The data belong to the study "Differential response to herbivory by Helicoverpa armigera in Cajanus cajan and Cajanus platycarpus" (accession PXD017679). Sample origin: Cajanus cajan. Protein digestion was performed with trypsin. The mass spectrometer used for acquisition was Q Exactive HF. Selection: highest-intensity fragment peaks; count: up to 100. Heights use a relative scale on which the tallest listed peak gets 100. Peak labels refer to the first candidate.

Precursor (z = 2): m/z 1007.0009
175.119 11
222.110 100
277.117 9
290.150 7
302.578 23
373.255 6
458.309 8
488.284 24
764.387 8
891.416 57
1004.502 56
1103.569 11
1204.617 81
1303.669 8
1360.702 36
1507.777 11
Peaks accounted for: {"y1": 175.119, "internal FE": 277.117, "b3": 290.150, "y3": 373.255, "y4": 488.284, "y8": 891.416, "y9": 1004.502, "y10": 1103.569, "y11": 1204.617, "y13": 1360.702, "y14": 1507.777}
Putative IDs: {"AAFESFGVTVLSSNDDVVR": "very high"}
Precursor error: +1.1 ppm; Explained intensity: 68%; Bonds covered: 10 of 18; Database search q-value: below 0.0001; Taxon: Cajanus cajan; Measured neutral mass: 2011.987 Da; Residues whose order the peaks leave open: A1-F3, E4-S5, G7-V8, S12-D15